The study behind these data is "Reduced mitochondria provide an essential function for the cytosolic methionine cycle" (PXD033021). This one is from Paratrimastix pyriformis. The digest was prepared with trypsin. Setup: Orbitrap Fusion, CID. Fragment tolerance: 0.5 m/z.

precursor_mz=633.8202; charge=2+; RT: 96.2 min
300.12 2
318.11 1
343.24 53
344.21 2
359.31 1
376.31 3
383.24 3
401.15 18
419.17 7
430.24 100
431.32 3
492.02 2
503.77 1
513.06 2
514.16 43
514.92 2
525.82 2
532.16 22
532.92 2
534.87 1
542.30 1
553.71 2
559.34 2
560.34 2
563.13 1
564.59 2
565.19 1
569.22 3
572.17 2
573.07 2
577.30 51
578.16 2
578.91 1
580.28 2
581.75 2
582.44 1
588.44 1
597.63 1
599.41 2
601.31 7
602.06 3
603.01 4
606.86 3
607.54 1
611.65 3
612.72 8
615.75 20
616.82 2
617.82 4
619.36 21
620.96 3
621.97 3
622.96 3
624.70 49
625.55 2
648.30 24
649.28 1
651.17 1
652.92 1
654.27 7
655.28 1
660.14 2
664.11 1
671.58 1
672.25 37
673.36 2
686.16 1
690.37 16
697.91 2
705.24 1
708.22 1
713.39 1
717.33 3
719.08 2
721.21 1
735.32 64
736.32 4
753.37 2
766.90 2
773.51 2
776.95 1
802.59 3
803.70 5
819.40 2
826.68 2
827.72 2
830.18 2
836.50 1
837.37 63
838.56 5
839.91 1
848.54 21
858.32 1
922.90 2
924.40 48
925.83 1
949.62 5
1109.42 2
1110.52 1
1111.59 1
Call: (+42.01)-SSTTISAFSPAR
Estimated probability: 0.99
PTMs: acetylation on the N-terminus | Theoretical neutral mass: 1265.6252 Da | Intensity explained: 80% | Bond coverage: 7 of 11 | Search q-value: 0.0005 | Protein's organism: Paratrimastix pyriformis | Precursor neutral mass: 1265.626 Da
Interpreted peaks: 300.12 -> b3-H2O; 343.24 -> y3; 401.15 -> b4-H2O; 419.17 -> b4; 430.24 -> y4; 431.32 -> y4+i; 514.16 -> b5-H2O; 532.16 -> b5; 577.30 -> y5; 578.16 -> y5+i; 601.31 -> b6-H2O; 619.36 -> b6; 624.70 -> p-H2O^2; 648.30 -> y6; 649.28 -> y6+i; 672.25 -> b7-H2O; 673.36 -> b7-H2O+i; 690.37 -> b7; 717.33 -> y7-H2O; 735.32 -> y7; 736.32 -> y7+i; 819.40 -> b8-H2O; 837.37 -> b8; 838.56 -> b8+i; 848.54 -> y8; 924.40 -> b9; 949.62 -> y9